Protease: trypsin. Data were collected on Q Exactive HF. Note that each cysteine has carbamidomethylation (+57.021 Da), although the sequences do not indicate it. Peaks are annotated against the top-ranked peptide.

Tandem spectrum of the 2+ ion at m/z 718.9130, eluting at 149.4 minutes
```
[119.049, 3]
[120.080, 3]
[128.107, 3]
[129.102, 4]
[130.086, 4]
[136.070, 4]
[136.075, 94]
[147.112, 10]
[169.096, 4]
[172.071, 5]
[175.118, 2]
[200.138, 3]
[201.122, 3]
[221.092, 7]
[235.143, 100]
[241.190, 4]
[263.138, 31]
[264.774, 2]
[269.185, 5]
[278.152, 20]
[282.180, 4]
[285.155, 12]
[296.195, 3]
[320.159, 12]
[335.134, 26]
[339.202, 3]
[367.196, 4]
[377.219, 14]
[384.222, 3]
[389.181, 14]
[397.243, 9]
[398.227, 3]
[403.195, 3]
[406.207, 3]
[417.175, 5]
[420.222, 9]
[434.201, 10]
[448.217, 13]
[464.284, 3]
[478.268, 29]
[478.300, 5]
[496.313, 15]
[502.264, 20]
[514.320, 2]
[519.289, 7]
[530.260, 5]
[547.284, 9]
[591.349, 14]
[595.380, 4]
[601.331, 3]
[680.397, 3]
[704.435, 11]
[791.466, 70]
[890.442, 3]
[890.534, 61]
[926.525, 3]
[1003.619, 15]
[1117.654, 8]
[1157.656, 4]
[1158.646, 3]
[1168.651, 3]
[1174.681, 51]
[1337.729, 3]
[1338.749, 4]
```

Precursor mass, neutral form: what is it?
Multiplying (m/z − 1.00728) by 2 gives a neutral mass of 1435.811 Da.

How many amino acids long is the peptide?
Residues: 13.

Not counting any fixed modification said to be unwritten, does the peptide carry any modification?
Reportable modification: yes; oxidation on M12.

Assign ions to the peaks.
147.112 [y1 +K]; 791.466 [y7]; 890.534 [y8 +V]; 1003.619 [y9 +L]; 1117.654 [y10 +N]; 1174.681 [y11 +G]; 263.138 [b2 +VY]; 320.159 [b3 +G]; 434.201 [b4 +N]; 547.284 [b5 +L]; 129.102 [y1-H2O]; 130.086 [y1-NH3]; 1157.656 [y11-NH3]; 417.175 [b4-NH3]; 530.260 [b5-NH3]; 926.525 [b9-NH3]; 235.143 [a2]; 406.207 [a4]; 519.289 [a5]; 172.071 [int(GN)]; 201.122 [int(TV)]; 221.092 [int(YG)]; 285.155 [int(GNL)]; 335.134 [int(YGN)]; 384.222 [int(GNLV)]; 448.217 [int(YGNL)]; 136.075 [Y immonium]

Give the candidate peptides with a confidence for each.
1. VYGNLVALLTVM(ox)K, probability 0.99